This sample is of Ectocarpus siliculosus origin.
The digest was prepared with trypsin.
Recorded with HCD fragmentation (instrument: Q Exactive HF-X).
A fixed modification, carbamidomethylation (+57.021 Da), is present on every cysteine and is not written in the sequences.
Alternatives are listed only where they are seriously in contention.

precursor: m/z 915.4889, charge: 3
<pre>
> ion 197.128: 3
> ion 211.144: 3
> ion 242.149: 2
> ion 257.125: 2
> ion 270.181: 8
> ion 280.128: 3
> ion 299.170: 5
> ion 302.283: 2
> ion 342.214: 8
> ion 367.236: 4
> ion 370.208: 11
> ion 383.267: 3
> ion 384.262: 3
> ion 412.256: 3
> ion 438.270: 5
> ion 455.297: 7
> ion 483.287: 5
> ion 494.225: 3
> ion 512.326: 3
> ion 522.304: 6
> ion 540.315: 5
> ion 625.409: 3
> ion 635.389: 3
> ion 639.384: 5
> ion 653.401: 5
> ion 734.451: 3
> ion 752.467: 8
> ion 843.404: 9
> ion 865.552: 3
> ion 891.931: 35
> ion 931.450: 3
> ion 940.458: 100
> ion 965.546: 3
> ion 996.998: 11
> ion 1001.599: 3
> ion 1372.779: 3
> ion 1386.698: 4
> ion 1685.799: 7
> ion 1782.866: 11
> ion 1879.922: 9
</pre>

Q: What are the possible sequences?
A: AGLGAIGLVLPPPSDYEESVKEFVTR (very high, 99%)

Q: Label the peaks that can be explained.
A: 211.14 is internal-LP, 242.15 is b3, 270.18 is internal-GLV, 299.17 is b4, 342.21 is a5, 370.21 is b5, 383.27 is internal-IGLV, 455.30 is a6, 483.29 is b6, 494.23 is internal-PPPSD, 522.30 is y4, 540.32 is b7, 635.39 is b8-H2O, 653.40 is b8, 734.45 is b9-H2O, 752.47 is b9, 843.40 is y14++, 865.55 is b10, 891.93 is y15++, 931.45 is y16-H2O++, 940.46 is y16++, 965.55 is y8, 997.00 is y17++, 1386.70 is y11, 1685.80 is y14, 1782.87 is y15, 1879.92 is y16

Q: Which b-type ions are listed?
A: b3, b4, b5, b6, b7, b8, b9 and b10.

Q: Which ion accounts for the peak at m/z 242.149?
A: The peak at m/z 242.149 belongs to b3, i.e. the first 3 residues (AGL), charge 1+.